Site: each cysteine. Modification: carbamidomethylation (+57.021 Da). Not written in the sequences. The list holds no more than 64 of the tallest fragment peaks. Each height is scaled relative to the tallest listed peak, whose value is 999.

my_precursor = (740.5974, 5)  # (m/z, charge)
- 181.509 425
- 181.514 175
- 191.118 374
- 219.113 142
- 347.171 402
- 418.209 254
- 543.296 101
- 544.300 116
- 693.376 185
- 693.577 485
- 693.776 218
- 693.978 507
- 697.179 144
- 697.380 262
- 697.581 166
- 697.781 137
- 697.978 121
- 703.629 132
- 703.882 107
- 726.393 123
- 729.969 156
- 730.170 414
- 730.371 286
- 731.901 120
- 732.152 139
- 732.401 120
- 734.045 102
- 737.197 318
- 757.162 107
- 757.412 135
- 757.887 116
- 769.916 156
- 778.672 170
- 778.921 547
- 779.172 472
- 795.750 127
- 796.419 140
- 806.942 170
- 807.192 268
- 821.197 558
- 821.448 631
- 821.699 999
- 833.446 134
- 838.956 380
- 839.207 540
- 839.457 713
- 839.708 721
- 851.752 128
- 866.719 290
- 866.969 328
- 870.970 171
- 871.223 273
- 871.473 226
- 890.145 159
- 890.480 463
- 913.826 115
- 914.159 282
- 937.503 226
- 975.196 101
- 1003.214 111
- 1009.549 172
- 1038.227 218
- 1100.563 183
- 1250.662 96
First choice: AFQAGLSTLAAGLLGKPLDKTMQVSDWEARPLSAR
Chance of being right: 90%
PTMs: none | Formula: C164H268N46O49S | Theoretical neutral mass: 3697.9614 Da | Intensity explained: 23% | Protein's organism: Chlamydomonas reinhardtii | Measured neutral mass: 3697.951 Da | Residues whose order the peaks leave open: G5-T8, G12-L13, G15-K16, P17-M22, Q23-D26, W27-R35
Ions assigned:
y24^3 iso1 890.480
b3 347.171
a2 191.118
parent-17^5 737.197
y25^3 iso1 914.159
b4 418.209
y26^3 937.503
b9-18 871.473
y19^2 1100.563
y24^3 890.145
b2 219.113
y22^3 833.446
y21^3 795.750
y34^5 726.393
y13^2 757.887
y25^3 913.826
y19^3 734.045
y27^3 975.196
y9^2 543.296

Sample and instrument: Taxonomy: Chlamydomonas reinhardtii. Experimental condition: strain: CC-4422 (dhc1b-3, mt+); genotype: dhc1b-3 temperature-sensitive dynein-2 heavy chain mutant; material: cilia; treatment: 34 °C for 10 hours, in situ DSSO cross-linking; medium: Tris-acetate-phosphate (TAP); extract: DSSO cross-linked peptides, size exclusion chromatography fraction; fraction: SEC A4. Peptides were generated by digestion with trypsin. Data were collected on Orbitrap Eclipse.